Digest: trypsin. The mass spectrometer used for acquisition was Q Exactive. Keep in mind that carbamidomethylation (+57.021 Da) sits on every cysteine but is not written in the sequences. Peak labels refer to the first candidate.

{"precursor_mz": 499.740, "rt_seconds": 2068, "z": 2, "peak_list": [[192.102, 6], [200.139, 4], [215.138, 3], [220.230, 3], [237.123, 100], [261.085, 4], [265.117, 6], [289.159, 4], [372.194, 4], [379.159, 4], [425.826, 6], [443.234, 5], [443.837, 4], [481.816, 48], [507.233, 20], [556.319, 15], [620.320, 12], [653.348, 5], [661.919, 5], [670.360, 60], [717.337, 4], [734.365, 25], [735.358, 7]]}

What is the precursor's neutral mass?
997.465 Da, calculated as (m/z − 1.00728) × 2.

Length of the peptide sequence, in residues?
Its length is 8 residues.

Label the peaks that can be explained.
y(2) +NR at 289.159, y(4) +AM[+15.9949] at 507.233, y(5) +L at 620.320, y(6) +N at 734.365, b(2) +TY at 265.117, b(3) +N at 379.159, y(4)-CH4SO at 443.234, y(5)-CH4SO at 556.319, y(6)-CH4SO at 670.360, y(6)-NH3 at 717.337, a(2) at 237.123

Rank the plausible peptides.
1. TYNLAM[+15.9949]NR: very strong

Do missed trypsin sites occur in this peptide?
No.

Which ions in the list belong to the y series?
y2, y4, y5 and y6.

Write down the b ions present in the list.
b2 and b3.

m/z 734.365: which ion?
m/z 734.365: y(6), the last 6 residues (NLAMNR), charge 1+.